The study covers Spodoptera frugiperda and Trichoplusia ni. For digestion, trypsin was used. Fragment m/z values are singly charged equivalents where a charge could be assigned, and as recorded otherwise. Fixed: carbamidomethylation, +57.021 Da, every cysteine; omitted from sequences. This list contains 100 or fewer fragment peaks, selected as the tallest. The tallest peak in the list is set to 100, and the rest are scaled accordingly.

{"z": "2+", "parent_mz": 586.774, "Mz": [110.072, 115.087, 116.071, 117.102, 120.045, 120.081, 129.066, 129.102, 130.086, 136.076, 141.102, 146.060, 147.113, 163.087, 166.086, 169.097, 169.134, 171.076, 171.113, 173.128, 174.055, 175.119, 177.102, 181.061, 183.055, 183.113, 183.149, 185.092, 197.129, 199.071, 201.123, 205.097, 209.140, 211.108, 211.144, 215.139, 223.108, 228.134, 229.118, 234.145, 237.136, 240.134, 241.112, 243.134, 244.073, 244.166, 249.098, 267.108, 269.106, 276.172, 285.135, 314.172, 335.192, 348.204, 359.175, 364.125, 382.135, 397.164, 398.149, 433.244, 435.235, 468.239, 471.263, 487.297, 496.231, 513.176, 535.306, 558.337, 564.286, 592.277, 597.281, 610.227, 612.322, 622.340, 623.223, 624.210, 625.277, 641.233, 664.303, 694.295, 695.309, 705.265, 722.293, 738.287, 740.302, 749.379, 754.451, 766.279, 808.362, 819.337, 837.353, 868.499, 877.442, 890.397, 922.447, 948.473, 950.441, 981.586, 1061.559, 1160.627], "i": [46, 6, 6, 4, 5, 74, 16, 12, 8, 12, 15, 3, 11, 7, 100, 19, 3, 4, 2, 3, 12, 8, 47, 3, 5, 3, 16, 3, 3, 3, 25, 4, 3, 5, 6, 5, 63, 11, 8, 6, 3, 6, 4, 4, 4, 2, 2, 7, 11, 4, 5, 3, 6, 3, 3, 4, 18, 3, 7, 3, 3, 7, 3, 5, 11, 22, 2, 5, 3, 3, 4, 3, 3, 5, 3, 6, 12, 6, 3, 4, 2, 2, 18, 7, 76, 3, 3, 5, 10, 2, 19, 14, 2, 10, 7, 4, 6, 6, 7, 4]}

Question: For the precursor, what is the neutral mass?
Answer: (m/z − 1.00728) × 2 = 1171.533 Da.

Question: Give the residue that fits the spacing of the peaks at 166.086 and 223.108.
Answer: The peaks are 57.022 apart, matching glycine (G) with residue mass 57.021.

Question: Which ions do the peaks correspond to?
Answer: y1 (166.086), y2 (223.108), y4 (433.244), b2 (228.134), b3 (359.175), b4 (496.231), b5 (625.277), b6 (740.302), b7 (837.353), b8 (950.441), y2-H2O (205.097), b2-NH3 (211.108), b6-H2O (722.293), a4 (468.239), a5 (597.281), a8 (922.447), internal-IG (171.113), internal-PI-CO (183.149), internal-PI (211.144), internal-MH-CO (241.112), internal-HE-H2O (249.098), internal-HE (267.108), internal-MH (269.106), internal-HED-H2O (364.125), internal-HED (382.135), internal-QMH (397.164), internal-MHE (398.149), internal-MHED (513.176), immonium H (110.072), immonium F (120.081)

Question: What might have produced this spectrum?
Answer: {"VQMHEDPIGF": "99%"}